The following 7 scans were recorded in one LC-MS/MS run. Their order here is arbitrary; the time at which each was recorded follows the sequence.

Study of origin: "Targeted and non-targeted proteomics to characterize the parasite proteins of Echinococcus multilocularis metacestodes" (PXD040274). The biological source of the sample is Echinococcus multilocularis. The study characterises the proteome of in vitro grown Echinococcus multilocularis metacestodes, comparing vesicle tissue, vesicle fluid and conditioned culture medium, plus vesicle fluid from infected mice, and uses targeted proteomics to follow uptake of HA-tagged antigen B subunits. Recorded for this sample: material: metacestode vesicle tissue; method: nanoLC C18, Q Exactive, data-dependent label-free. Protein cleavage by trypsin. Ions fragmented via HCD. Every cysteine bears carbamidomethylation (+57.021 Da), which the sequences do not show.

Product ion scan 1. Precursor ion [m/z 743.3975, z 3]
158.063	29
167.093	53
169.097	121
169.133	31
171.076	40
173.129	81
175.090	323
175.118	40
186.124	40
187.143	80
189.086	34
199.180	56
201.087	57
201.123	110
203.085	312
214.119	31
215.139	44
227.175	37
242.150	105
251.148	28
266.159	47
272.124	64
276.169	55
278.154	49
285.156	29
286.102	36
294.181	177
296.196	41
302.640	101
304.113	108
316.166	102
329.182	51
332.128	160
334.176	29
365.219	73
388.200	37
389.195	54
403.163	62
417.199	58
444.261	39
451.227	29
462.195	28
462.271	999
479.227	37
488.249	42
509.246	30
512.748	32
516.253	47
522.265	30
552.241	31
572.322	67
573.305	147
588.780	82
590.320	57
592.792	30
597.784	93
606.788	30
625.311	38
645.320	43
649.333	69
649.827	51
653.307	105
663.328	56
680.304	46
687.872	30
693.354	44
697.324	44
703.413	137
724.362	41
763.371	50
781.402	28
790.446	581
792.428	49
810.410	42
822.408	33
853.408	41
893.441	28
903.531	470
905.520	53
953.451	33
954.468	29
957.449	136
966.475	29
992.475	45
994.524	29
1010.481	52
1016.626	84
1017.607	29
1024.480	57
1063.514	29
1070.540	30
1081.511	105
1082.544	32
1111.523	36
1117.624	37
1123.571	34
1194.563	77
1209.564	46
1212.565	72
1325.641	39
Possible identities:
#1 MAEALHKGDASTIISLQPAFK	99%
Ion assignments: int. PA at 169.097; int. ST-H2O at 171.076; int. IS-CO at 173.129; a2+ at 175.090; int. KG at 186.124; int. TI-CO at 187.143; int. ST at 189.086; int. II-CO at 199.180; int. AE at 201.087; int. IS at 201.123; b2+ at 203.085; int. TI at 215.139; int. II at 227.175; int. LQ at 242.150; int. LH at 251.148; int. HK at 266.159; int. AEA at 272.124; y2-H2O+ at 276.169; y2+ at 294.181; int. PAF at 316.166; int. SLQ at 329.182; b3+ at 332.128; y3+ at 365.219; b4+ at 403.163; y4-H2O+ at 444.261; int. EALH at 451.227; y4+ at 462.271; b10++ at 512.748; b5+ at 516.253; y5-NH3+ at 573.305; b12-H2O++ at 597.784; b12++ at 606.788; a6+ at 625.311; b6+ at 653.307; b13++ at 663.328; y6+ at 703.413; b7+ at 781.402; y7+ at 790.446; y8+ at 903.531; b9+ at 953.451; b10+ at 1024.480; b11+ at 1111.523; b12-H2O+ at 1194.563; b12+ at 1212.565; b13+ at 1325.641
Retention time: 32.4 min

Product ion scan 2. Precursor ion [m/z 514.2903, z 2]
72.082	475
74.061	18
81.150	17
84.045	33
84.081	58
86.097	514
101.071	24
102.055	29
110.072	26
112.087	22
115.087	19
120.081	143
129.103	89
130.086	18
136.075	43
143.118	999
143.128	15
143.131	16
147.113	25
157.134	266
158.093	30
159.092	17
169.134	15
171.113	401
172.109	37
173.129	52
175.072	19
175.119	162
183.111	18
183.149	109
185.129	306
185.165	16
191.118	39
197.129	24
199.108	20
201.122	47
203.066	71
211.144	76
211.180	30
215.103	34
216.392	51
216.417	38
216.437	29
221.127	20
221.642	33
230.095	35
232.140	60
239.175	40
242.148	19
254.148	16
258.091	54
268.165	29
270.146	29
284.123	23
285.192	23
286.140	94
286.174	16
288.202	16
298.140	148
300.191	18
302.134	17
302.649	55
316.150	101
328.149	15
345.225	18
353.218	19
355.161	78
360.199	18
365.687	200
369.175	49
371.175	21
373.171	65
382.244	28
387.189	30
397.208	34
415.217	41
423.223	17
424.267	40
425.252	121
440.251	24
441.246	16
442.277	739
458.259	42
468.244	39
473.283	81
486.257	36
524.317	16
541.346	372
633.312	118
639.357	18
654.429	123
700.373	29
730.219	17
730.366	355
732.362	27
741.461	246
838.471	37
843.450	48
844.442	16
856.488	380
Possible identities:
#1 AILPCLQGR	99%
Ion assignments: imm(Q-NH3) at 84.045; imm(L/I) at 86.097; imm(Q) at 101.071; imm(R-NH3) at 112.087; a2+ at 157.134; y1-NH3+ at 158.093; y1+ at 175.119; b2+ at 185.129; y2+ at 232.140; y3+ at 360.199; y6++ at 365.687; int. LPC at 371.175; y4+ at 473.283; y5+ at 633.312; y6+ at 730.366; y7+ at 843.450
Probable co-eluting peptide: AVDSLVPIGR (2+, m/z 513.80): b2+ at 171.113; b3+ at 286.140; y3+ at 345.225; b4+ at 373.171; y4+ at 442.277; b5+ at 486.257; y5+ at 541.346; y6+ at 654.429; y7+ at 741.461; y8+ at 856.488
Retention time: 28.9 min

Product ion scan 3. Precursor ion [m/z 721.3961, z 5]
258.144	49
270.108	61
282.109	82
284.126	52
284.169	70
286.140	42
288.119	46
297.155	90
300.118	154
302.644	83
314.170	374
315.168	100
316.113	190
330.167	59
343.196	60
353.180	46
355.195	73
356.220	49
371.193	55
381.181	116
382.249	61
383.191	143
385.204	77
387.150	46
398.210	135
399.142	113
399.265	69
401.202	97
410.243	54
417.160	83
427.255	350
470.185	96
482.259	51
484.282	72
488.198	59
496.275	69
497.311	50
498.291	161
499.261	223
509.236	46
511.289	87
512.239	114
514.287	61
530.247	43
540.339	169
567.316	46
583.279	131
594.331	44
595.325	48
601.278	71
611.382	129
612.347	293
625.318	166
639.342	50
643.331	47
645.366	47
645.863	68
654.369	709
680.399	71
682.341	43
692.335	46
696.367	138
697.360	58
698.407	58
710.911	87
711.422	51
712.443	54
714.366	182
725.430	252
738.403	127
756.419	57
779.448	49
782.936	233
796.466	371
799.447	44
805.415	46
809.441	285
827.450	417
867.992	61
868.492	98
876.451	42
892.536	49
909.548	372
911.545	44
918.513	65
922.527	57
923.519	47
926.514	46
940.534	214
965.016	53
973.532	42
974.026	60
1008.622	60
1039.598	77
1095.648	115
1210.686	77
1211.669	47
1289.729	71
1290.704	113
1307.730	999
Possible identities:
#1 IAELIASELVADEATLQTGIGSIPDSVLALLTNHK	99%
Ion assignments: int. IGS at 258.144; int. ASE-H2O at 270.108; int. PDS-H2O at 282.109; y2+ at 284.169; int. VAD at 286.140; int. ASE at 288.119; int. PDS at 300.118; b3+ at 314.170; int. GIGS at 315.168; int. ADE at 316.113; int. SEL at 330.167; int. TLQ at 343.196; int. GSIP at 355.195; int. ELI at 356.220; int. ADEA at 387.150; y3+ at 398.210; int. IASE at 401.202; int. DEAT at 417.160; b4+ at 427.255; y4+ at 499.261; b5+ at 540.339; y5-H2O+ at 594.331; y5-NH3+ at 595.325; b6+ at 611.382; y5+ at 612.347; y12-H2O++ at 645.366; y12-NH3++ at 645.863; y12++ at 654.369; b7-H2O+ at 680.399; b7+ at 698.407; y13++ at 710.911; y6+ at 725.430; y7-NH3+ at 779.448; y15++ at 782.936; y7+ at 796.466; b8-H2O+ at 809.441; b8+ at 827.450; y17++ at 867.992; y17++ M+1 at 868.492; y8+ at 909.548; y18++ at 918.513; b9-H2O+ at 922.527; b9+ at 940.534; y19-H2O++ at 973.532; y19-NH3++ at 974.026; y9+ at 1008.622; b10+ at 1039.598; y10+ at 1095.648; y11+ at 1210.686; y12-H2O+ at 1289.729; y12-NH3+ at 1290.704; y12+ at 1307.730
Retention time: 52.3 min

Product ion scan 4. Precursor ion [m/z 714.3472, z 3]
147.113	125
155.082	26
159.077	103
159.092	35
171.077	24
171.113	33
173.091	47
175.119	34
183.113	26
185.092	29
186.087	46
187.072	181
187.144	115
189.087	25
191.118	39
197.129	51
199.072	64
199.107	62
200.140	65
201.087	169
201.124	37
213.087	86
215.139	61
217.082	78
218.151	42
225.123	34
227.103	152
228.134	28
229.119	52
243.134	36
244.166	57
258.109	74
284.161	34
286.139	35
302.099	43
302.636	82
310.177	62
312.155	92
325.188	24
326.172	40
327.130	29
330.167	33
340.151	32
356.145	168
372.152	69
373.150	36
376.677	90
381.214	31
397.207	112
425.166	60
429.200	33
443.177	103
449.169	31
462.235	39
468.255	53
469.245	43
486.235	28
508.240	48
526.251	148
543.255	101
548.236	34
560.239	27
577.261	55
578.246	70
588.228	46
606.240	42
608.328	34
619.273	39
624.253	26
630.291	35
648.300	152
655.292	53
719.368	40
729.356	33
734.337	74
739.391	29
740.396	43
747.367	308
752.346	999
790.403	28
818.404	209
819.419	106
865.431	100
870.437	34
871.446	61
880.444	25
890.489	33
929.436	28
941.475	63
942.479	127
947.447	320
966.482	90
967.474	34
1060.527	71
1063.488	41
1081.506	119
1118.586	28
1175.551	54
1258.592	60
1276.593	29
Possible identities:
#1 KAFDDAVAELDTLPEESYK	99%
Ion assignments: y1+ at 147.113; int. DA-CO at 159.077; int. AV at 171.113; int. AE-CO at 173.091; b2-NH3+ at 183.113; int. DA at 187.072; int. TL-CO at 187.144; int. DT-CO at 189.087; int. TL-H2O at 197.129; int. DT-H2O at 199.072; y3++ at 199.107; b2+ at 200.140; int. AE at 201.087; int. LD-CO at 201.124; int. TL at 215.139; int. DT at 217.082; int. EL-H2O at 225.123; int. PE at 227.103; int. LD at 229.119; int. EL at 243.134; int. DAV at 286.139; int. DDA at 302.099; y2+ at 310.177; int. LDT-H2O at 312.155; int. LDT at 330.167; int. PEE at 356.145; y6++ at 376.677; y3+ at 397.207; int. AELD at 429.200; int. PEES at 443.177; int. AFDD at 449.169; b4+ at 462.235; y4-H2O+ at 508.240; y4+ at 526.251; b5-NH3+ at 560.239; b5+ at 577.261; int. PEESY at 606.240; b6-H2O+ at 630.291; b6+ at 648.300; y5+ at 655.292; a7+ at 719.368; b7-H2O+ at 729.356; y6-H2O+ at 734.337; b7+ at 747.367; y6+ at 752.346; b8+ at 818.404; y7+ at 865.431; b9-H2O+ at 929.436; b9+ at 947.447; y8+ at 966.482; b10+ at 1060.527; y9-H2O+ at 1063.488; y9+ at 1081.506; b11+ at 1175.551; b12-H2O+ at 1258.592
Retention time: 36.2 min

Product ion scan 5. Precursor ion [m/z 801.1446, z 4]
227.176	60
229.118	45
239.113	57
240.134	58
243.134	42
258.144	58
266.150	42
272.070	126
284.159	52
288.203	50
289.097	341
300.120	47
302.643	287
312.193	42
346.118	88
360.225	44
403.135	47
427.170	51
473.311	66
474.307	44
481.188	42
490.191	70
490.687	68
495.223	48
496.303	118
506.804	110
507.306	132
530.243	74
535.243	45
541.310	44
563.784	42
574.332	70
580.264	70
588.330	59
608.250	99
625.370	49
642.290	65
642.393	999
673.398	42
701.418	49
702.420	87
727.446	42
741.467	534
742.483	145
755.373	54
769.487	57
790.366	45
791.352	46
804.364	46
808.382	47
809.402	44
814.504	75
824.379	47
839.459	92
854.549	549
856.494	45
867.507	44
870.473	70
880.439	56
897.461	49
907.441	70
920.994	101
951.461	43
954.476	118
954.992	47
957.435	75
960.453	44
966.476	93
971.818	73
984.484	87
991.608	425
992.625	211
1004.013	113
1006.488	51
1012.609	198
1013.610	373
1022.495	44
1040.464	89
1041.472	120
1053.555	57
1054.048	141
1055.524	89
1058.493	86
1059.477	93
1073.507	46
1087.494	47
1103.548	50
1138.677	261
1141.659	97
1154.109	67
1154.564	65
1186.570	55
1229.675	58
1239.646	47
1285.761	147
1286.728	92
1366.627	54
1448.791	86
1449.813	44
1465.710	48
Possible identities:
#1 CQGGNNAGHTVVVDDTQYFFHLVPSGIIR	99%
Ion assignments: int. II at 227.176; int. HT at 239.113; int. SGI-H2O at 240.134; int. SGI at 258.144; int. VPS-H2O at 266.150; b2-NH3+ at 272.070; int. VPS at 284.159; y2+ at 288.203; b2+ at 289.097; b3+ at 346.118; b4+ at 403.135; b10-H2O++ at 490.191; b10-NH3++ at 490.687; y9++ at 496.303; y6-NH3+ at 625.370; y6+ at 642.393; y7+ at 741.467; y14++ at 839.459; y8+ at 854.549; y16++ at 954.476; y27+++ at 971.818; y9+ at 991.608; y17++ at 1004.013; y18++ at 1053.555; y18++ M+1 at 1054.048; y10+ at 1138.677; y11+ at 1285.761; y12+ at 1448.791
Probable co-eluting peptide: LEHDFVTDTLSGAPTLLDLNVK (3+, m/z 800.09): b2+ at 243.134; y3+ at 360.225; y4+ at 473.311; b4+ at 495.223; b5+ at 642.290; y6+ at 701.418; y7+ at 814.504; b8+ at 957.435; y9+ at 1012.609
Retention time: 44.2 min

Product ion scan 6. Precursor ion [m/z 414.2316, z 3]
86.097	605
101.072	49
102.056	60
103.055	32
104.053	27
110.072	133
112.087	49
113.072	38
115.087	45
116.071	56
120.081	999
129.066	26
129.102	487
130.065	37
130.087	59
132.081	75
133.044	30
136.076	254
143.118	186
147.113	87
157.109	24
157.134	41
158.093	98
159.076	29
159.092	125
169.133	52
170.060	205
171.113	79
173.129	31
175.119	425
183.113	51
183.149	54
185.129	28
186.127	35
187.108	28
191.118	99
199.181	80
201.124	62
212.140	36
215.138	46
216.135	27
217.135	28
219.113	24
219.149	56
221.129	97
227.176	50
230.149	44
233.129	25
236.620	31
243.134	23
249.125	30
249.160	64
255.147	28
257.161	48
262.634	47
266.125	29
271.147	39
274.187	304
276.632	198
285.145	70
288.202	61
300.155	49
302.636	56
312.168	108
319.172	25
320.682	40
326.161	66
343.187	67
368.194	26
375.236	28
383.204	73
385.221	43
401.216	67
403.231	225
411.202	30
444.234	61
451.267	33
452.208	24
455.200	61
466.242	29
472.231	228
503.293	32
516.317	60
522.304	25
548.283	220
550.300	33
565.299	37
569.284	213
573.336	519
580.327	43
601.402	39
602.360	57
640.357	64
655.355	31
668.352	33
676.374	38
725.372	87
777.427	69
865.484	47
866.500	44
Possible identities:
#1 WREPVGLEVR	99%
Ion assignments: imm(L/I) at 86.097; imm(E) at 102.056; imm(R-NH3) at 112.087; y1-H2O+ at 157.109; y1-NH3+ at 158.093; imm(W) at 159.092; y1+ at 175.119; b3++ at 236.620; y2-NH3+ at 257.161; y2+ at 274.187; b4-NH3++ at 276.632; b4++ at 285.145; int. GLE at 300.155; b2-NH3+ at 326.161; b2+ at 343.187; int. REP at 383.204; y3-H2O+ at 385.221; y3+ at 403.231; a3+ at 444.234; b3-NH3+ at 455.200; b3+ at 472.231; y4+ at 516.317; b4+ at 569.284; y5+ at 573.336; a5+ at 640.357; b5+ at 668.352; b6+ at 725.372
Retention time: 26.9 min

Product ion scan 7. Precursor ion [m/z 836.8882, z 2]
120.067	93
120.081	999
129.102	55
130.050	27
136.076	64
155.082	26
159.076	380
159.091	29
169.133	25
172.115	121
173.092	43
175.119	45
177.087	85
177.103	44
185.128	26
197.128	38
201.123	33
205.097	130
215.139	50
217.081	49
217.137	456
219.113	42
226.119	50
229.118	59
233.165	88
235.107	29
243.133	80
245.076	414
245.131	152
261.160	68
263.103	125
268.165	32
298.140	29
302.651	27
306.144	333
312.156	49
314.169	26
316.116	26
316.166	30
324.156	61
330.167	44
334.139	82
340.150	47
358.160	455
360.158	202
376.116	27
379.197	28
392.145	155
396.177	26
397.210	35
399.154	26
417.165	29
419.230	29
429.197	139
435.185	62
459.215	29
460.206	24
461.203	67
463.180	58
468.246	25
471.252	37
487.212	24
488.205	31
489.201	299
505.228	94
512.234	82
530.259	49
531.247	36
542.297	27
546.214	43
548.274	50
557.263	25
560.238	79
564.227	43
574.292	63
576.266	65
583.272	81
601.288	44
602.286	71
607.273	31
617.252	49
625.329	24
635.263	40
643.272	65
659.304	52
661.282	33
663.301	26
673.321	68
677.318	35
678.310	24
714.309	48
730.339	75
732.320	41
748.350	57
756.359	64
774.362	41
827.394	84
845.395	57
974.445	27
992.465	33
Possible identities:
#1 MIDEIATAFDELFGT	90%
Ion assignments: y1+ at 120.067; imm(F) at 120.081; int. AT-H2O at 155.082; y2-H2O+ at 159.076; int. AT at 173.092; y2+ at 177.087; int. FG-CO at 177.103; int. IA at 185.128; int. ID-CO at 201.123; int. FG at 205.097; int. EI-CO at 215.139; int. DE-CO at 217.081; a2+ at 217.137; int. AF at 219.113; int. ID at 229.118; int. LF-CO at 233.165; int. FD-CO at 235.107; int. EI at 243.133; int. DE at 245.076; b2+ at 245.131; int. LF at 261.160; int. FD at 263.103; y3-H2O+ at 306.144; int. EIA at 314.169; y3+ at 324.156; int. AFD at 334.139; int. IDE-H2O at 340.150; int. IDE at 358.160; b3+ at 360.158; int. FDE at 392.145; y4-H2O+ at 419.230; int. DEIA at 429.197; int. TAFD at 435.185; a4+ at 461.203; int. AFDE at 463.180; b4+ at 489.201; int. FDEL at 505.228; y5-H2O+ at 548.274; a5+ at 574.292; b5+ at 602.286; y6-H2O+ at 663.301; b6+ at 673.321; b7-H2O+ at 756.359; b7+ at 774.362; b8-H2O+ at 827.394; b8+ at 845.395; b9+ at 992.465
Retention time: 52.2 min